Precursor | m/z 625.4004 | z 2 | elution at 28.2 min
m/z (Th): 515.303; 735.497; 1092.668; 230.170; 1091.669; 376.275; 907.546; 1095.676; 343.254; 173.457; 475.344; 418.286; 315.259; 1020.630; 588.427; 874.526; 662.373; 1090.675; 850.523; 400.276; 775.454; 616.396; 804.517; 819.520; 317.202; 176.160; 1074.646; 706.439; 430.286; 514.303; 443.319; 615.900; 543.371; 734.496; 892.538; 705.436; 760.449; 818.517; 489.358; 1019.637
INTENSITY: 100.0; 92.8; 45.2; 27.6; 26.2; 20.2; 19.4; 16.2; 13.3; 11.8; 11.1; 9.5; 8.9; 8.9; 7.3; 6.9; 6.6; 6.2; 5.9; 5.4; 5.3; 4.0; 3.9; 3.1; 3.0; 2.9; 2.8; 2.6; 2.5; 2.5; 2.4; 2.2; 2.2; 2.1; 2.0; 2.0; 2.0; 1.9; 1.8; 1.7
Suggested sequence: [TMT6plex]-IGN[Deamidated]FIVK[TMT6plex] (confident)
Elemental formula: C54[13C]8H102N10[15N]2O14 | Explained intensity: 67% | Bonds covered: 6 of 6 | Protein's organism: Homo sapiens | Neutral mass: 1248.786 Da
Labelled peaks: 376.275 = y1, 475.344 = y2, 588.427 = y3, 735.497 = y4, 850.523 = y5, 907.546 = y6, 343.254 = b1, 400.276 = b2, 515.303 = b3, 662.373 = b4, 775.454 = b5, 874.526 = b6, 315.259 = a1, 616.396 = prec-H2O^2, 230.170 = tag ion

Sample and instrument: Species of origin: Homo sapiens. The sample: material: sperm from semen; clinical group: normal. For digestion, trypsin was used. Instrument and fragmentation method: Orbitrap Fusion, HCD.